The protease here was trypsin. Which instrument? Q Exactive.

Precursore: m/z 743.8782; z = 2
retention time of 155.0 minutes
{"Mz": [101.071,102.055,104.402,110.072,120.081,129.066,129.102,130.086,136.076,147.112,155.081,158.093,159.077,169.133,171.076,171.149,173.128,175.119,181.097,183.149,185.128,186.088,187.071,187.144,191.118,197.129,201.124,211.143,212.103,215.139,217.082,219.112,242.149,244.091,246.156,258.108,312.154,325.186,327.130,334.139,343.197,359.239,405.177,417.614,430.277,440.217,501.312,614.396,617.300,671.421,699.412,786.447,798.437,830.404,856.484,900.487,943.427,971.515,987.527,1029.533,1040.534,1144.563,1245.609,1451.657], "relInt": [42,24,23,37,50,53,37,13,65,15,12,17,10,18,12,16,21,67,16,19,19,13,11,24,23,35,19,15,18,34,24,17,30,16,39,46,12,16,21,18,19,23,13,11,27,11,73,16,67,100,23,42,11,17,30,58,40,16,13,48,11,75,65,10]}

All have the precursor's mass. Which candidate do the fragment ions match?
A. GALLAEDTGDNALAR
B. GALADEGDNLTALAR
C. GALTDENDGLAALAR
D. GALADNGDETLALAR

C
Totals of matched b and y ions: 8 for A, 7 for B, 15 for C and 7 for D.

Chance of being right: 0.99
Ions assigned: 101.07: a2, 102.06: Imm-E, 129.07: b2, 158.09: y1-NH3, 175.12: y1, 185.13: AL internal, 187.14: LT-CO internal, 197.13: LT-H2O internal, 215.14: LT internal, 217.08: TD internal, 242.15: b3, 244.09: EN internal, 246.16: y2, 325.19: b4-H2O, 343.20: b4, 359.24: y3, 430.28: y4, 440.22: b5-H2O, 501.31: y5, 614.40: y6, 671.42: y7, 786.45: y8, 900.49: y9, 1029.53: y10, 1144.56: y11, 1245.61: y12